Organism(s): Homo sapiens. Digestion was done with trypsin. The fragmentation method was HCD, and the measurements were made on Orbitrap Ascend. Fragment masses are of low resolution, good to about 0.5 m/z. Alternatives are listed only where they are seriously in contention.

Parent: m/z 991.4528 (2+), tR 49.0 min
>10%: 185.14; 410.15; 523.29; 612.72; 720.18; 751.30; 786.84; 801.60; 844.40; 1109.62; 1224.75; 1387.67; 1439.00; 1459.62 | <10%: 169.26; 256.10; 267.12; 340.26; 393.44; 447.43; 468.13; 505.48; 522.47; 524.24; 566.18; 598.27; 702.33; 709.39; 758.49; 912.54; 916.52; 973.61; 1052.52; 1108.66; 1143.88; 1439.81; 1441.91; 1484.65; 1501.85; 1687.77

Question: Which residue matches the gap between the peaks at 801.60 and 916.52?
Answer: Gap of 114.92 observed, consistent with residue mass 115.03 for aspartate (D).

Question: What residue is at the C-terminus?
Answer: R, arginine.

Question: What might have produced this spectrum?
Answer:
1. FFDANYDGK(+8.01)DYDPVAAR(+10.01): 99%

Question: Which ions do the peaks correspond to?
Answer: y5 at 523.29; b3 at 410.15; y10 at 1109.62; y14^2 at 786.84; b12 at 1459.62; y15^2 at 844.40; y1 at 185.14; y11 at 1224.75; y11^2 at 612.72; y12 at 1387.67; y13^2 at 751.30; y7 at 801.60; a2 at 267.12; y8 at 916.52; b6 at 758.49; y2 at 256.10; y13-NH3 at 1484.65; b8-H2O at 912.54; y5-H2O at 505.48; y13 at 1501.85; y5 M+1 at 524.24; y15 at 1687.77; y9 at 1052.52

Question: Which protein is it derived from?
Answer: Microtubule-associated protein RP/EB family member 1 (MAPRE1, Q15691), residues 114 to 130.